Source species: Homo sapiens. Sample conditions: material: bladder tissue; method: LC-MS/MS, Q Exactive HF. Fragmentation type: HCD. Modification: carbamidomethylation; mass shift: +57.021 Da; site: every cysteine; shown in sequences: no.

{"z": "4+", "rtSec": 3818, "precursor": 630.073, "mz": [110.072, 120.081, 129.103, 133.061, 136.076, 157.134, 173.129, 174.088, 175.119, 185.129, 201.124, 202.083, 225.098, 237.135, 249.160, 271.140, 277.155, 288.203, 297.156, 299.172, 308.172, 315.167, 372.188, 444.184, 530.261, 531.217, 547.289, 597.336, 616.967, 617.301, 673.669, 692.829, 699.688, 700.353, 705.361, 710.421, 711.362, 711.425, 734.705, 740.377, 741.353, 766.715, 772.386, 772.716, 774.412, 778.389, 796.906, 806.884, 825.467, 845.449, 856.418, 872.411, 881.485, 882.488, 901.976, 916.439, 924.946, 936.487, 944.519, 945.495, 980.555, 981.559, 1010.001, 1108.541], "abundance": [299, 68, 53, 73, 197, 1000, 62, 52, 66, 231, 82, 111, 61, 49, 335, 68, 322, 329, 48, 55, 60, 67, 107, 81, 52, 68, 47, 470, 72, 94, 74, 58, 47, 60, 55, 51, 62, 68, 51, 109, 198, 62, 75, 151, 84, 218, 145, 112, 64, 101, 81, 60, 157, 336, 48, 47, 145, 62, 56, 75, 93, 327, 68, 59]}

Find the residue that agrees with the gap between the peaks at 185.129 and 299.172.
The match is asparagine (N): gap 114.043, residue mass 114.043.

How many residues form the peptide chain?
The peptide has 24 residues.

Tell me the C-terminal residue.
N = asparagine.

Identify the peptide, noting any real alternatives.
AINSLGIHVLDSSRPTDPLSHSSN [0.99]

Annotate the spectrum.
133.061  y1
444.184  y4
531.217  y5
741.353  y7
692.829  y13^2+
806.884  y15^2+
856.418  y16^2+
924.946  y17^2+
616.967  y17^3+
1010.001  y19^2+
673.669  y19^3+
711.362  y20^3+
740.377  y21^3+
778.389  y22^3+
185.129  b2
299.172  b3
202.083  y2-H2O
916.439  y17-NH3^2+
157.134  a2
297.156  int INS-H2O
308.172  int GIH
315.167  int INS
372.188  int NSLG
110.072  imm. H
617.301  y17^3+ M+1

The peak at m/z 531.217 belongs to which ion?
The signal at m/z 531.217 is annotated y5: the last 5 residues (SHSSN), charge 1+.

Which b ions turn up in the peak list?
b2 and b3.

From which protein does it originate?
ATPase WRNIP1 (WRNIP1, Q96S55), residues 392 to 415.

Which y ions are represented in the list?
y1, y4, y5, y7, y13, y15, y16, y17, y19, y20, y21 and y22.